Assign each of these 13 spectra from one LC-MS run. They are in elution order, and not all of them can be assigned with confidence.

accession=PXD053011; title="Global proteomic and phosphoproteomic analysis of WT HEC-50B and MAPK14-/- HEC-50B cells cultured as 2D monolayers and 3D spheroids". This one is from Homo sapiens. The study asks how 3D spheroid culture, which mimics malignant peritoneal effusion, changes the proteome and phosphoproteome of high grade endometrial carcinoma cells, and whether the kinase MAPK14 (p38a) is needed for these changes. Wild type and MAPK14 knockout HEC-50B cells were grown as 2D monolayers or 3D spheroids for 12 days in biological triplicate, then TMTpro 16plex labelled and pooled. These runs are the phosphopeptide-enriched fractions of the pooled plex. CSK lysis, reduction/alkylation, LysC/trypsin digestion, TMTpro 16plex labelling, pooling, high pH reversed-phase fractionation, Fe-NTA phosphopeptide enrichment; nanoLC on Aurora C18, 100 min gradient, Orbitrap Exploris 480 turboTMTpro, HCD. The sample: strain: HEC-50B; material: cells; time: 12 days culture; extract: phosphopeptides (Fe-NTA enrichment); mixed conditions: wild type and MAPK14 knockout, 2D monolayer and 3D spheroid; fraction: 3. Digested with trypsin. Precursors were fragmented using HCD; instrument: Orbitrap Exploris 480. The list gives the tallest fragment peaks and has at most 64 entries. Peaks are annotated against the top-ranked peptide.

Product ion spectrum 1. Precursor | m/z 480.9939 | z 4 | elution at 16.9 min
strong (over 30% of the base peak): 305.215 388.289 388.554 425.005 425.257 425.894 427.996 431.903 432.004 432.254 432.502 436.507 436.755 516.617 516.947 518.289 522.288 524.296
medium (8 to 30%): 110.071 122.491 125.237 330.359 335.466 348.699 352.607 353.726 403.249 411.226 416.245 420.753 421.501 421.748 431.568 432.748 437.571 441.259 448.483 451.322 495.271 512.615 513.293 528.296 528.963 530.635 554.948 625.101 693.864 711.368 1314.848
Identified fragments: -
Potential peptides: unidentified

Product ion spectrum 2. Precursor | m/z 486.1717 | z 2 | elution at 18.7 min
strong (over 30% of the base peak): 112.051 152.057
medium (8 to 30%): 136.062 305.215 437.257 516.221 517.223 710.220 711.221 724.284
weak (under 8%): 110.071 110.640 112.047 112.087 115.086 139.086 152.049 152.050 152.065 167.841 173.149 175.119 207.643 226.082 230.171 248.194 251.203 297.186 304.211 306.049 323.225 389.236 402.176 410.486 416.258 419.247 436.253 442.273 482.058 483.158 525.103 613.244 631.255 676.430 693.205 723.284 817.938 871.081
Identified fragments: -
Potential peptides: no confident match

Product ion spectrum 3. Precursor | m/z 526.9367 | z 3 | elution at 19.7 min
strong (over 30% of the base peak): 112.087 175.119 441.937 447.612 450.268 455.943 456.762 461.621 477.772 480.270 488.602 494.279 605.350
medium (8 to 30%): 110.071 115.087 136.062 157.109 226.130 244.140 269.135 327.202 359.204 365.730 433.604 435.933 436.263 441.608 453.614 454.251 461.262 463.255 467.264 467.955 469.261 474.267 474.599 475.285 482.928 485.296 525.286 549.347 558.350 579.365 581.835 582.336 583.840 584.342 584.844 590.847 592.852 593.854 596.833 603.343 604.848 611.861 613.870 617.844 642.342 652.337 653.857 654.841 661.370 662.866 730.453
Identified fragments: -
Potential peptides: no confident match

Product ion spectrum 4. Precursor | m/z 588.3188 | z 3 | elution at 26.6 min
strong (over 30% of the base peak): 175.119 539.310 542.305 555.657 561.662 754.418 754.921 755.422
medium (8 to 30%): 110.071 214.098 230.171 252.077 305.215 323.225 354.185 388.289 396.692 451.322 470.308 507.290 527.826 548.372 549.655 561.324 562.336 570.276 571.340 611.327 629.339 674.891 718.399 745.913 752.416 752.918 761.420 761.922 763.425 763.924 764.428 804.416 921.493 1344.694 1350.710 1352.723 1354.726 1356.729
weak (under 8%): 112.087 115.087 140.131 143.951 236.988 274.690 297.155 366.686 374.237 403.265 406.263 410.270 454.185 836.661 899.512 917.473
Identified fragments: {"542.305": "y(5)", "555.657": "prec-H3PO4^3+", "175.119": "y(1)", "305.215": "whole tag", "562.336": "b(5)-H3PO4^2+", "611.327": "b(5)^2+", "527.826": "b(4)^2+", "470.308": "b(3)^2+", "674.891": "b(7)-H3PO4^2+", "745.913": "b(9)-H3PO4^2+", "406.263": "b(1)", "112.087": "immonium R-NH3", "297.155": "internal PQA"}
Potential peptides:
  (tmtpro)-TTK(tmtpro)DS(ph)PQAAR | low, 60%

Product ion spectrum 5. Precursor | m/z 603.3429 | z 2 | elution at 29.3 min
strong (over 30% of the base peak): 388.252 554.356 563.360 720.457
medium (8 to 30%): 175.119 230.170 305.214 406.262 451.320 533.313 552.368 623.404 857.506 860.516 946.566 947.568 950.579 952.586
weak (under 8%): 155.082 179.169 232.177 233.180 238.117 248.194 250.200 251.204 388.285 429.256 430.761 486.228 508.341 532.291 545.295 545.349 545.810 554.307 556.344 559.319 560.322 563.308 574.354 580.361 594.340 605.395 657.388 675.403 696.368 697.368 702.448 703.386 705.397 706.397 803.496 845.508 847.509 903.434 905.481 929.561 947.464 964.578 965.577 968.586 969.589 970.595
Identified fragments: -
Potential peptides: no reliable match

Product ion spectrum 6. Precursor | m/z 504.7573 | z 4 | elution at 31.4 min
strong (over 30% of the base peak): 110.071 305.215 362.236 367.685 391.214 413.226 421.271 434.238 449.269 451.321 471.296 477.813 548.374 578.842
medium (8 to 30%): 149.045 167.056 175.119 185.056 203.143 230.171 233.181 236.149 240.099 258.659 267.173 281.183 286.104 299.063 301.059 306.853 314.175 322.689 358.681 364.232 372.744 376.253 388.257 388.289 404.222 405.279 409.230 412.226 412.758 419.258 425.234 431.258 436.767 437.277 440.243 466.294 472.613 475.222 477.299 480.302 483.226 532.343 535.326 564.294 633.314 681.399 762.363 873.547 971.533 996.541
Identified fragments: {"421.271": "y(4)^2+", "477.813": "y(5)^2+", "578.842": "y(7)^2+", "451.321": "y(1)", "362.236": "b(1)", "305.215": "whole tag", "449.269": "b(2)", "110.071": "immonium H", "633.314": "b(4)-H3PO4", "535.326": "y(6)^2+", "564.294": "b(3)", "431.258": "b(2)-H2O", "281.183": "y(4)^3+", "203.143": "y(2)^3+", "372.744": "y(3)^2+", "762.363": "b(5)-H3PO4", "412.758": "y(4)-NH3^2+", "364.232": "y(3)-NH3^2+"}
Potential peptides:
  (tmtpro)-GSDS(ph)ESDLPHRK(tmtpro) | very high, 98%
PTMs: a TMTpro tag on the N-terminus, phosphorylation on S4 and a TMTpro tag on K12; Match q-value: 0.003; Taxon: Homo sapiens; Order not fixed by the main ion series: S4-E5

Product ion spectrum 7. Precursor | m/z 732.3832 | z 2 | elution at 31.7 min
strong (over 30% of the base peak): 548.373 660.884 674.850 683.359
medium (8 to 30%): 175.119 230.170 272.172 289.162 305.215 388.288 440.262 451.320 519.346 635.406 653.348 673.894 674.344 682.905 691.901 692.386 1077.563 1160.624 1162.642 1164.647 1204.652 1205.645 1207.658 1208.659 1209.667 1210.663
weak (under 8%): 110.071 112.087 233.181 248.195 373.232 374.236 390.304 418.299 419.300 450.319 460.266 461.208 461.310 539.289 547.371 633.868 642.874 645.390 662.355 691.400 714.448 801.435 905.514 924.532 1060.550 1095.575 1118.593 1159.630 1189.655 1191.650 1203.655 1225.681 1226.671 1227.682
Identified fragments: -
Potential peptides: unassigned

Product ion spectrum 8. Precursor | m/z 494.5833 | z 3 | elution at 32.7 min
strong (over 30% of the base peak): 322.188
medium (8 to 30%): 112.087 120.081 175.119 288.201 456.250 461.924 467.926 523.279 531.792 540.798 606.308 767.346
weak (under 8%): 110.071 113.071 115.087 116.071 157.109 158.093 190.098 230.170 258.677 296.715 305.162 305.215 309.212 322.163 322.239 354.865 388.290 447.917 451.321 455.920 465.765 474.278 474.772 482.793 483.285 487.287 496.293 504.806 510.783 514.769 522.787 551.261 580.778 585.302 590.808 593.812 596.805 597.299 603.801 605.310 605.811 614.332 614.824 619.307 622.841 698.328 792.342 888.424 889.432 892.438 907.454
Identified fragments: {"322.188": "y(2)", "531.792": "b(6)-H3PO4^2+", "175.119": "y(1)", "461.924": "prec-H3PO4^3+", "767.346": "y(6)-H3PO4", "112.087": "immonium R-NH3", "120.081": "immonium F", "158.093": "y(1)-NH3", "309.212": "b(2)^2+", "305.162": "y(2)-NH3", "305.215": "whole tag", "474.278": "b(5)-H3PO4^2+", "157.109": "y(1)-H2O", "698.328": "y(5)", "551.261": "y(4)", "580.778": "b(6)^2+"}
Potential peptides:
  (tmtpro)-RRS(ph)FNDFR | high, 90%
PTMs: a TMTpro tag on the N-terminus and phosphorylation on S3; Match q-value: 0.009; Taxon: Homo sapiens; Order not fixed by the main ion series: R1-R2, N5-D6

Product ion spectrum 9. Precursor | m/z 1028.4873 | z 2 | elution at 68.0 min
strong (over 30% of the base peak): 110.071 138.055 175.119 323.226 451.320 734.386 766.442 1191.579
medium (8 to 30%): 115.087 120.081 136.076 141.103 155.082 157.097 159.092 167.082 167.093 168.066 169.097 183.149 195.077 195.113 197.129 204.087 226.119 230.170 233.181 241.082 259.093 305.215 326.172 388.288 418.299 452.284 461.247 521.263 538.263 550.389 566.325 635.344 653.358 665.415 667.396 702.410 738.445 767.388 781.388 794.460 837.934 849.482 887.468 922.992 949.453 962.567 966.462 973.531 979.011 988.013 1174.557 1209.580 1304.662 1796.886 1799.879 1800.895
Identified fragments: -
Potential peptides: unassigned

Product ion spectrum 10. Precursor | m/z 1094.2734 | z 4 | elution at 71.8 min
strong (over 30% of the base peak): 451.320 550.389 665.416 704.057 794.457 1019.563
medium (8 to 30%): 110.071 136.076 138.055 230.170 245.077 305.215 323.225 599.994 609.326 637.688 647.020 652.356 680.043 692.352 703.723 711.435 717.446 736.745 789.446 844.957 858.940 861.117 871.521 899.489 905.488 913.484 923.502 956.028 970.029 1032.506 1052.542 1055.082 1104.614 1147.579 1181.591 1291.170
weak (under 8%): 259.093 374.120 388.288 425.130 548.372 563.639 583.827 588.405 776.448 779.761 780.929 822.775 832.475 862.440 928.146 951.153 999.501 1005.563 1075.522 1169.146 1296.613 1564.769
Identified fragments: -
Potential peptides: none found

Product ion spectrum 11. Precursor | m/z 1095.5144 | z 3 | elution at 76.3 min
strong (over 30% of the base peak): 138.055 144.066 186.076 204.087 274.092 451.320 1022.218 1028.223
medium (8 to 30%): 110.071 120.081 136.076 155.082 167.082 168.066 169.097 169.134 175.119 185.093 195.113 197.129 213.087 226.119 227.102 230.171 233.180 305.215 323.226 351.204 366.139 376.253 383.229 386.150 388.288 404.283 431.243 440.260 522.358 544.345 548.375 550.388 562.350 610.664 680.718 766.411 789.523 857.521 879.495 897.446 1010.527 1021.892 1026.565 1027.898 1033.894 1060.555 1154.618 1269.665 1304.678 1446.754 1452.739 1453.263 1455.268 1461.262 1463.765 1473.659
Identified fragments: -
Potential peptides: unidentified

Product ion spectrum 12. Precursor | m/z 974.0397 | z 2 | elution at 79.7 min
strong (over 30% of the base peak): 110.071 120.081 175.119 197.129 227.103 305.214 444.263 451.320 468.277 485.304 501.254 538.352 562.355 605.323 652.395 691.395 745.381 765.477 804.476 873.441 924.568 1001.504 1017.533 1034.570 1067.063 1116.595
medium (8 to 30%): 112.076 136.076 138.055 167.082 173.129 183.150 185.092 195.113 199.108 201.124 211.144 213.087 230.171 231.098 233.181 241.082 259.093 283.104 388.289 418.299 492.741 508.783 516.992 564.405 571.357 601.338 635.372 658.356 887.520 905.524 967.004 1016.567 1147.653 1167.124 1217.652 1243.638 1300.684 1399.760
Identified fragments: -
Potential peptides: unknown

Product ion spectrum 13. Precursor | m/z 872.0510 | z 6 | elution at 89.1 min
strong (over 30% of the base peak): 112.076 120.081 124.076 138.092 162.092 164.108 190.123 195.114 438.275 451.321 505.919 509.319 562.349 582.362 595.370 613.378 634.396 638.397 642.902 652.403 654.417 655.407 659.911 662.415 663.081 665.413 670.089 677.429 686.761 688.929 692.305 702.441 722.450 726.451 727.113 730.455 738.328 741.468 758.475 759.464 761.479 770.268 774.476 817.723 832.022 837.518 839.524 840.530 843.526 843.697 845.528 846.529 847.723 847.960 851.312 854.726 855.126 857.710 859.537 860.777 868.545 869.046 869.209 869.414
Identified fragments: -
Potential peptides: unknown